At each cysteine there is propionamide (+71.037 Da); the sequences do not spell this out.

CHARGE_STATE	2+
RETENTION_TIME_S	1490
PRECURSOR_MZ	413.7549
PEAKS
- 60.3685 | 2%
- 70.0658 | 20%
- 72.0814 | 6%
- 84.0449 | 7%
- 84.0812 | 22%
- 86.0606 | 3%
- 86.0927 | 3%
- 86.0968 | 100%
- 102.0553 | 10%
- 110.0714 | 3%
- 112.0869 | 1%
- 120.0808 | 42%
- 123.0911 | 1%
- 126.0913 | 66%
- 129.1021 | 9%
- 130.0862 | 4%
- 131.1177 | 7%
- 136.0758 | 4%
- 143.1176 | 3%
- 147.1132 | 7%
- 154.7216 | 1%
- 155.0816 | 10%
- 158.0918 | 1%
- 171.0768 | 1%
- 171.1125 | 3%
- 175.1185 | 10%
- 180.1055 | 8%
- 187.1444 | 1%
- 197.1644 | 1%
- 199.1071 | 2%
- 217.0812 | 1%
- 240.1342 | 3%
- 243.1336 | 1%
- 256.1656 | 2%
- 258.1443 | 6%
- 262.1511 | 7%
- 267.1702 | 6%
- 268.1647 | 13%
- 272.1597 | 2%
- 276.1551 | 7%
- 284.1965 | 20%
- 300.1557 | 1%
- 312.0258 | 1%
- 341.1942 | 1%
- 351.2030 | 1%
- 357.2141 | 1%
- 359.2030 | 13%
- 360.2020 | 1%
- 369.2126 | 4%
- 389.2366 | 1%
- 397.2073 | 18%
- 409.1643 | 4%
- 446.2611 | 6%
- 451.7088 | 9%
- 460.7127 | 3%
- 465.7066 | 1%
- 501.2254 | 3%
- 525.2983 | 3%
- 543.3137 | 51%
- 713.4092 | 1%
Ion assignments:
70.0658,P immonium
84.0449,E-H2O immonium
84.0812,K-NH3 immonium
86.0968,L/I immonium
102.0553,E immonium
129.1021,y1-H2O
130.0862,y1-NH3
143.1176,a2
147.1132,y1
155.0816,int(PG)
171.1125,b2
243.1336,int(LE)
258.1443,y2-H2O
268.1647,int(GIP)
272.1597,y5++
276.1551,y2
284.1965,b3
300.1557,int(GLE)
357.2141,y7++
389.2366,y3
397.2073,int(PGLE)
446.2611,y4
525.2983,y5-H2O
543.3137,y5
Best candidate: IGIPGLEK (99%)
Modifications: none
Formula: C38H67N9O11
Cleavages seen: 7 of 7
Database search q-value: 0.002
From protein: Olfactory receptor 51E2 (OR51E2, Q9H255)
Organism: Homo sapiens
Peptide ends: one end was not made by the enzyme
Residues whose order the peaks leave open: none

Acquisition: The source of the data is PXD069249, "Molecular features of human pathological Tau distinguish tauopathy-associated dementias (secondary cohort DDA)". The sample was sourced from Homo sapiens. Recorded for this sample: material: brain tissue, Brodmann area 39; extract: sarkosyl-insoluble fraction; clinical group: progressive supranuclear palsy. Protease used: trypsin. Fragmentation by HCD; spectra measured on Q Exactive HF.